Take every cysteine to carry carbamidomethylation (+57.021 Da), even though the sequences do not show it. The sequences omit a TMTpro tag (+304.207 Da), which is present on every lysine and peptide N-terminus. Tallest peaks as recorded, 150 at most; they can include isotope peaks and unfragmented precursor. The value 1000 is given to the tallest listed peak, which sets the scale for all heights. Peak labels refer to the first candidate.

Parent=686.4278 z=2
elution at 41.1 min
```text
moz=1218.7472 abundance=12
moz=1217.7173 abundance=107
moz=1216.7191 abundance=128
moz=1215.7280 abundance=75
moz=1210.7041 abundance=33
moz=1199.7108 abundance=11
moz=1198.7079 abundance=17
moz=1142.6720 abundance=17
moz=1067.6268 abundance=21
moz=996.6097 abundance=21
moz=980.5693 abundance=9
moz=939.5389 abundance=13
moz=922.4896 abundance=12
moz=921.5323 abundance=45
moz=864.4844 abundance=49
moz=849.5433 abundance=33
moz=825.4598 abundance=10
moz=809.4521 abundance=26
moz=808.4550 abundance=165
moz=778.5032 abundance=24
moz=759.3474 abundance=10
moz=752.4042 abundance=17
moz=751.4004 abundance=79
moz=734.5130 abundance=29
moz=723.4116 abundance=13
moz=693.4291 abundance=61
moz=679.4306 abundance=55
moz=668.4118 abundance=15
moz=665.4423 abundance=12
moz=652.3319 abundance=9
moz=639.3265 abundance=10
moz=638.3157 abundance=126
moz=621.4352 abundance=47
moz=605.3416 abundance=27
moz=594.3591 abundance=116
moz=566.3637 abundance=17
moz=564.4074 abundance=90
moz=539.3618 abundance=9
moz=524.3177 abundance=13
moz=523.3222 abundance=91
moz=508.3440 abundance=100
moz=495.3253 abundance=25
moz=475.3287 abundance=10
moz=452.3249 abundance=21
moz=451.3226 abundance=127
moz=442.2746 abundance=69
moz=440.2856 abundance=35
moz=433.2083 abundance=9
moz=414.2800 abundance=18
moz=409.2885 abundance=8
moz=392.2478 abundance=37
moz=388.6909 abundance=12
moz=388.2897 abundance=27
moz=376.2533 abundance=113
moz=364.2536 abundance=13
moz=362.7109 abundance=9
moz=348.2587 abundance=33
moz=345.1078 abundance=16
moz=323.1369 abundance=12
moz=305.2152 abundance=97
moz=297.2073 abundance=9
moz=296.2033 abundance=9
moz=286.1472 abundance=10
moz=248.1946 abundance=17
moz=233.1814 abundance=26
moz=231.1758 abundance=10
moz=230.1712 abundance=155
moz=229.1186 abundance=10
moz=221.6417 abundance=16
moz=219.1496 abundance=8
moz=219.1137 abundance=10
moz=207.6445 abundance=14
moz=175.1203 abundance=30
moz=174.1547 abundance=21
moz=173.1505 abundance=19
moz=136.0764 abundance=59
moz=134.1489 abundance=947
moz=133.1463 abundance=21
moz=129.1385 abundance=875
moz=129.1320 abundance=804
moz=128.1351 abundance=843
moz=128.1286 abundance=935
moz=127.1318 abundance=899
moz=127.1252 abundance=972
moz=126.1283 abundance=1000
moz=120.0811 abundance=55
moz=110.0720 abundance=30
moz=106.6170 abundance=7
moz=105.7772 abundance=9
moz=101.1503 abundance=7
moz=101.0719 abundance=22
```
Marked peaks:
| m/z | ion |
|---|---|
| 451.3226 | y1 +K |
| 564.4074 | y2 +I |
| 679.4306 | y3 +D |
| 778.5032 | y4 +V |
| 849.5433 | y5 +A |
| 996.6097 | y6 +F |
| 376.2533 | b1 +A |
| 523.3222 | b2 +F |
| 594.3591 | b3 +A |
| 693.4291 | b4 +V |
| 808.4550 | b5 +D |
| 921.5323 | b6 +I |
| 348.2587 | a1 |
| 495.3253 | a2 |
| 566.3637 | a3 |
| 433.2083 | internal-FAVD |
| 120.0811 | imm. F |
| 305.2152 | whole tag |
| 126.1283 | tag reporter |
| 127.1252 | tag reporter |
| 127.1318 | tag reporter |
| 128.1286 | tag reporter |
| 128.1351 | tag reporter |
| 129.1320 | tag reporter |
| 129.1385 | tag reporter |
| 133.1463 | tag reporter |
| 134.1489 | tag reporter |
| 452.3249 | y1 iso1 |
| 809.4521 | b5 iso1 |
Candidates:
- AFAVDIK - fairly confident
Modifications: only the fixed ones | Elemental formula: C52[13C]14H108N10[15N]4O16 | Error: -0.6 ppm | Protein match: Src homology 2 domain containing F (Shf, A2AQ89) | Neutral mass: 1370.841 Da | Stretches of unproven order: none

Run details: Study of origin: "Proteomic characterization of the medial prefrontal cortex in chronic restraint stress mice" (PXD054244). Species: Mus musculus. Sample conditions: material: medial prefrontal cortex. The proteins were cleaved with trypsin. The measurements were made on Orbitrap Fusion Lumos.